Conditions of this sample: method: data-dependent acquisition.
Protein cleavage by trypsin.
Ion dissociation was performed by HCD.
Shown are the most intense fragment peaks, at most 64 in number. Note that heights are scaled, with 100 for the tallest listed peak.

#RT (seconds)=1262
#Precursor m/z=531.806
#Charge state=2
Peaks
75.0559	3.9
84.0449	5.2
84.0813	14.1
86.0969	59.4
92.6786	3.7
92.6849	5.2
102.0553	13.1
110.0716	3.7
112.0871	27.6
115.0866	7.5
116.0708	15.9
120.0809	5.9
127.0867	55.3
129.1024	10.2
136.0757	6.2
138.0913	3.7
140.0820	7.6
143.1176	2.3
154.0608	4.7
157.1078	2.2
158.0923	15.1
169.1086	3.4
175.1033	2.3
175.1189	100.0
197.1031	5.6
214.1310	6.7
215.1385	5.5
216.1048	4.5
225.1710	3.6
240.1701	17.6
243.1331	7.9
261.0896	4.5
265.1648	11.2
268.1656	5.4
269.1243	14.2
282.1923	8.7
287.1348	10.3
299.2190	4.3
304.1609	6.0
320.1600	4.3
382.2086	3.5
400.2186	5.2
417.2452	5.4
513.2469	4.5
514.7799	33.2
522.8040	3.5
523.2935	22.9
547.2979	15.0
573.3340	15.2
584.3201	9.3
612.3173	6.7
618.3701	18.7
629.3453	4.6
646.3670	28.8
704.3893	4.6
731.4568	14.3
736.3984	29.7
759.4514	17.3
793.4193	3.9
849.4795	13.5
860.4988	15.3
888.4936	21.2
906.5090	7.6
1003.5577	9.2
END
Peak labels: 175.1189 y1; 304.1609 y2; 417.2452 y3; 573.3340 y5; 736.3984 y6; 849.4795 y7; 214.1310 b1; 547.2979 b4; 646.3670 b5; 759.4514 b6; 888.4936 b7; 157.1078 y1-18; 158.0923 y1-17; 287.1348 y2-17; 400.2186 y3-17; 629.3453 b5-17; 299.2190 a2; 618.3701 a5; 731.4568 a6; 860.4988 a7; 522.8040 parent-18^2; 523.2935 parent-17^2; 215.1385 int(LE-28); 243.1331 int(LE); 320.1600 int(YGV); 84.0449 Imm-E-18; 86.0969 Imm-L/I; 102.0553 Imm-E; 112.0871 Imm-R-17; 136.0757 Imm-Y
Putative peptide: (cam)-RIYGVLER
P(correct): 0.70
Close rivals: (cam)-RLYGVLER, 0.15
Leucine and isoleucine cannot be told apart here.
Measured neutral mass: 1061.597 Da